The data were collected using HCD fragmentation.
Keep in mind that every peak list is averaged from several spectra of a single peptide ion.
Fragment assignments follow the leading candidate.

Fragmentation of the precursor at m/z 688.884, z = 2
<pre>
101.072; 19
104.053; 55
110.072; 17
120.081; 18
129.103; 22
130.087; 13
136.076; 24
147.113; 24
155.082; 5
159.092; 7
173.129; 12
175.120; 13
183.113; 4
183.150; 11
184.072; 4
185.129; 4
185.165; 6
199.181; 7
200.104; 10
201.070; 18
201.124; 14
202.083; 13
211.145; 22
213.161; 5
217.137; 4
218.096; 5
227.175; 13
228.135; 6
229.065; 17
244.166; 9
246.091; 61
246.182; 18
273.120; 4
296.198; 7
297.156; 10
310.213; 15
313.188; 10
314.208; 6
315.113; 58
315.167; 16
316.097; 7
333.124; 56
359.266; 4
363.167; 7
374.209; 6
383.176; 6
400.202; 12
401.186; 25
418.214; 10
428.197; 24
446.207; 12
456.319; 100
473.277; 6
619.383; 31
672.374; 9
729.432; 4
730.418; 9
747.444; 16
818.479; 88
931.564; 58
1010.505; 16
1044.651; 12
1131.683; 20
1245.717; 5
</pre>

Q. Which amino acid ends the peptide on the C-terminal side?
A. Lysine (K).

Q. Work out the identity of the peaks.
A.
147.113,y1
246.182,y2
359.266,y3
456.319,y4
619.383,y5
747.444,y6
818.479,y7
931.564,y8
1044.651,y9
1131.683,y10
1245.717,y11
246.091,b2
333.124,b3
446.207,b4
129.103,y1-18
130.087,y1-17
730.418,y6-17
229.065,b2-17
315.113,b3-18
316.097,b3-17
428.197,b4-18
218.096,a2
418.214,a4
173.129,int(SL-28)
183.113,int(SL-18)
183.150,int(PL-28)
184.072,int(NS-18)
185.129,int(IA)
185.165,int(LV-28)
199.181,int(LI-28)
200.104,int(AQ)
201.124,int(SL)
202.083,int(NS)
211.145,int(PL)
213.161,int(LV)
227.175,int(LI)
296.198,int(SLI-18)
297.156,int(NSL-18)
310.213,int(PLV)
313.188,int(IAQ)
314.208,int(SLI)
315.167,int(NSL)
363.167,int(AQY)
374.209,int(YPL)
473.277,int(YPLV)
101.072,imm. Q
104.053,imm. M
136.076,imm. Y

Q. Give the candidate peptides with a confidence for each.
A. MNSLIAQYPLVK
P(correct): 99%

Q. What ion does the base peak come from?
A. The m/z 456.319 peak is y4, meaning the last 4 residues (PLVK), charge 1+.

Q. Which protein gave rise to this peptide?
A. D-serine dehydratase (dsdA, P00926), residues 6 to 17.

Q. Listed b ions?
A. b2, b3 and b4.

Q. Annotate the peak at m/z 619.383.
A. m/z 619.383 is identified as y5, representing the last 5 residues (YPLVK), charge 1+.